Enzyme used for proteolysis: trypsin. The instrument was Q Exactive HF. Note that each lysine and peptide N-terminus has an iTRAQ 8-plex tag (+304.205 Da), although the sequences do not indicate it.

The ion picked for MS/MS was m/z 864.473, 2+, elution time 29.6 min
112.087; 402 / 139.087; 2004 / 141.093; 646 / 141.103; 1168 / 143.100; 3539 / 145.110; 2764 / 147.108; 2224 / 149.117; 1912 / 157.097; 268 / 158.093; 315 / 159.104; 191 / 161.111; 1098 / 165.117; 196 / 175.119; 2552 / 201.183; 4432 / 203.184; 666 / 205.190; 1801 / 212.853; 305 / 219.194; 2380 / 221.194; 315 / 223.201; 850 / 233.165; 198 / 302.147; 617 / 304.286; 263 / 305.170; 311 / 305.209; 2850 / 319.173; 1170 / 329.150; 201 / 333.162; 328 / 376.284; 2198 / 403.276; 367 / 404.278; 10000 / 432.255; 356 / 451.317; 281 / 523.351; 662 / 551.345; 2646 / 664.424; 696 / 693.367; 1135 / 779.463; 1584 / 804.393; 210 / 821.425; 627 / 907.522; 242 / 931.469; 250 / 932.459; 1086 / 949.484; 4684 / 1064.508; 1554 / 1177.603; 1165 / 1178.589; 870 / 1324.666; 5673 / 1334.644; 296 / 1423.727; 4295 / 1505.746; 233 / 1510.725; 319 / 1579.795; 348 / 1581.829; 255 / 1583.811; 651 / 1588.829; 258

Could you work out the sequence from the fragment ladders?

The precursor appears at m/z 864.473 with charge 2+; its neutral mass is 1726.931 Da.

y ions read from the C-terminal end; the starting point is water plus a proton (19.018):
y1 175.119: +156.101 = R
y3 319.173: +144.054 = a gap consistent with G + S
y4 432.255: +113.082 = L/I
y? 693.367: +261.112 = a gap consistent with F + N
y? 821.425: +128.058 = Q
y? 949.484: +128.059 = Q
y? 1064.508: +115.024 = D
y? 1177.603: +113.095 = L/I
y? 1324.666: +147.063 = F
Intact peptide (MH+) less the final y ion: 403.27 = V with the terminal +304.21

b ions, from the N-terminus, starting at a proton (1.007):
b1 404.278: +403.271 = V with the terminal +304.21
b2 551.345: +147.067 = F
b3 664.424: +113.079 = L/I
b4 779.463: +115.039 = D
b5 907.522: +128.059 = Q

So far the sequence reads VFLDQQ(261.112 Da)L(144.054 Da)R, with masses in place of the unread parts. L stands for leucine or isoleucine, which have the same mass.

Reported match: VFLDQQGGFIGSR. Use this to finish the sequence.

261.112 = GGF (calculated 261.111)
144.054 = GS (calculated 144.053)
Whole peptide: calculated 1726.931 Da, measured 1726.931.

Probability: 99%
Peaks accounted for:
112.087  R-17 immonium
158.093  y1-17
175.119  y1
302.147  y3-17
319.173  y3
376.284  a1
404.278  b1
432.255  y4
523.351  a2
551.345  b2
664.424  b3
693.367  y7
779.463  b4
804.393  y8-17
821.425  y8
907.522  b5
931.469  y9-18
932.459  y9-17
949.484  y9
1064.508  y10
1177.603  y11
1324.666  y12